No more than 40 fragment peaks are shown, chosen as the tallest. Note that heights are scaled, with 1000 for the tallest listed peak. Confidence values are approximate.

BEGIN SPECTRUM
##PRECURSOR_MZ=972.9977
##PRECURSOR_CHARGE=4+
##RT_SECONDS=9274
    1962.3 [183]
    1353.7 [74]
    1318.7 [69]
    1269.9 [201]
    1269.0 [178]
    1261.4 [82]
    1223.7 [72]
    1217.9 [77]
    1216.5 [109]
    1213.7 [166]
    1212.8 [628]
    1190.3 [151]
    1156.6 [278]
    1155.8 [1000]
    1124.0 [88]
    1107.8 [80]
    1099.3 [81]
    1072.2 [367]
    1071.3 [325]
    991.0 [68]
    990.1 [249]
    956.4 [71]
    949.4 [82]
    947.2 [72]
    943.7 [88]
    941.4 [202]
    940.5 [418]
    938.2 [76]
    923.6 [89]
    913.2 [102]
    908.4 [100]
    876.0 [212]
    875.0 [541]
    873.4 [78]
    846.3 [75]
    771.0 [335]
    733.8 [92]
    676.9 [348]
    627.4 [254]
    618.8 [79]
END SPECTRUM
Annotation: 990.1 [y(19)^2]; 1155.8 [y(22)^2 +PAY]; 771.0 [y(22)^3]; 1212.8 [y(23)^2 +N]; 1269.0 [y(24)^2 +I]; 1318.7 [y(25)^2 +V]; 1216.5 [y(34)^3]; 676.9 [b(12)^2]; 733.8 [b(13)^2 +I]; 956.4 [b(17)^2]; 1071.3 [b(19)^2 +VM]; 1099.3 [b(20)^2 +G]; 627.4 [b(11)^2 or y(18)^3]; 940.5 [b(8) or y(18)^2]
Peptide candidates:
1. ELPDEDKIELAVINPAYVMGPVIN[Deamidated]GSMSTSSEVVKR: 75%
2. something else: 25%
Precursor neutral mass: 3887.962 Da

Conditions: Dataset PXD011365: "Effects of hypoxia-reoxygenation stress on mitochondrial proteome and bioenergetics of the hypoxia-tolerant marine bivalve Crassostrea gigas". Sample species: Magallana gigas. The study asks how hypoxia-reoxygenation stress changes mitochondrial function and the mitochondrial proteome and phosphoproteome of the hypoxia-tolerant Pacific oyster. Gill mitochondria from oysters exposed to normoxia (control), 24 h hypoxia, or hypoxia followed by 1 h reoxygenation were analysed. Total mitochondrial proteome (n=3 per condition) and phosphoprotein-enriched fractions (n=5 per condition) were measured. Sample details: material: gill mitochondria; extract: phosphoprotein-enriched mitochondrial proteins. Enzyme used for proteolysis: trypsin. The method of fragmentation was CID. MS2 resolution: low (0.5 m/z tolerance).